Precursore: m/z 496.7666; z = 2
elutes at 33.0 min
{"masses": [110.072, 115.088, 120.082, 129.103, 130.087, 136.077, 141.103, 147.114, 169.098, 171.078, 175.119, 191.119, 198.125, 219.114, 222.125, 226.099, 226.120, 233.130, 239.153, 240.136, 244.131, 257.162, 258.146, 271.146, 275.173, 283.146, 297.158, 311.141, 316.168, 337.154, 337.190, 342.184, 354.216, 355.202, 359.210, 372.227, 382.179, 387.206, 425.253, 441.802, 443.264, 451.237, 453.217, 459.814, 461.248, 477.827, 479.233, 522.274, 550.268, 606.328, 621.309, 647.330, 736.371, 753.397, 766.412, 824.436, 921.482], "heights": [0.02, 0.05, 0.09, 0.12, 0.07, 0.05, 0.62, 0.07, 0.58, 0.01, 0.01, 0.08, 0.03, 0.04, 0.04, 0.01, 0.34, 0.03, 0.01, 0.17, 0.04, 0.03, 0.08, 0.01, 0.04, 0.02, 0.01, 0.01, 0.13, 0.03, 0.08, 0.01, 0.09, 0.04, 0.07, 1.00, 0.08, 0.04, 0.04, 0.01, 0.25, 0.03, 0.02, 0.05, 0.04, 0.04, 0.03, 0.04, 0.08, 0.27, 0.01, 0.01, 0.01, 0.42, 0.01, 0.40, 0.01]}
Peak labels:
m/z 120.082: imm(F)
m/z 129.103: y1-H2O
m/z 130.087: y1-NH3
m/z 136.077: imm(Y)
m/z 141.103: a2
m/z 147.114: y1
m/z 169.098: b2
m/z 191.119: int AF-CO
m/z 198.125: int PQ-CO
m/z 219.114: int AF
m/z 222.125: b3-H2O
m/z 226.120: int PQ
m/z 240.136: b3
m/z 257.162: y2-H2O
m/z 258.146: y2-NH3
m/z 275.173: y2
m/z 283.146: int FY-CO
m/z 297.158: int APQ
m/z 311.141: int FY
m/z 316.168: int PAF
m/z 354.216: y3-H2O
m/z 355.202: y3-NH3
m/z 359.210: a4
m/z 372.227: y3
m/z 382.179: int AFY
m/z 387.206: b4
m/z 425.253: y4-H2O
m/z 443.264: y4
m/z 453.217: int AFYA
m/z 461.248: y8^2
m/z 479.233: int PAFY
m/z 522.274: a5
m/z 550.268: b5
m/z 606.328: y5
m/z 621.309: b6
m/z 736.371: y6-NH3
m/z 753.397: y6
m/z 824.436: y7
m/z 921.482: y8
Putative peptide: APAFYAPQK
ID confidence: high, 99%
Mods: none
Molecular formula: C48H69N11O12
Precursor mass error: +6.0 ppm
Cleavages seen: 8 of 8
Protein's organism: Homo sapiens
Neutral mass: 991.519 Da

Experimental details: Species of origin: Homo sapiens. Fragmentation | HCD.